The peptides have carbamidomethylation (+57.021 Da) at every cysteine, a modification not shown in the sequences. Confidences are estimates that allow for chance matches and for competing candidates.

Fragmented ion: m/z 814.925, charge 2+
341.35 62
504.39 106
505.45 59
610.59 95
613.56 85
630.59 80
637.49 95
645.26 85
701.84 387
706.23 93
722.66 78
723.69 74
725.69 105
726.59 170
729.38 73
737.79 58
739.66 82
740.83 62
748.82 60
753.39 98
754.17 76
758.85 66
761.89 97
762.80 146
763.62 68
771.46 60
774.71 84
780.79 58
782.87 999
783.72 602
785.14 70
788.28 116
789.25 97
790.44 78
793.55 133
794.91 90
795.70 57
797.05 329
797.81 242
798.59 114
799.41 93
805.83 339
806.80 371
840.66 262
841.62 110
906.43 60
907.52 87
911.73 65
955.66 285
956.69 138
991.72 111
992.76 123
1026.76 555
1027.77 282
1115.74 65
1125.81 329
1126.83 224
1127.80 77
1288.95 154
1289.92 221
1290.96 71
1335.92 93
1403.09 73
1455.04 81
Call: NILYVADTENHALR
Conf.: 0.99
Modified residues: none
Molecular formula: C71H113N21O23
Share of listed intensity explained: 39%
Bonds covered: 9 of 13
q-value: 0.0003
Residues whose order the peaks leave open: N1-I2, N10-L13
Peak labels:
m/z 504.39: b4
m/z 610.59: y5
m/z 645.26: y11++
m/z 701.84: y12++
m/z 722.66: y6-NH3
m/z 739.66: y6
m/z 771.46: b7-H2O
m/z 805.83: precursor-H2O++
m/z 840.66: y7
m/z 841.62: y7 iso1
m/z 955.66: y8
m/z 956.69: y8 iso1
m/z 991.72: a9
m/z 1026.76: y9
m/z 1027.77: y9 iso1
m/z 1115.74: b10-H2O
m/z 1125.81: y10
m/z 1126.83: y10 iso1
m/z 1288.95: y11
m/z 1455.04: b13

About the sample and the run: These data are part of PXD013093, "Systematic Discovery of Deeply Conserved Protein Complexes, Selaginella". Material from Selaginella moellendorffii was analysed. Recorded for this sample: run type: fraction series; material: green tissue; extract: native protein extract, size exclusion chromatography; fraction: SEC fraction 30. Proteolytic enzyme: trypsin. Mass spectrometer: Orbitrap Fusion Lumos. Low-resolution MS/MS; allow 0.5 m/z on fragment masses.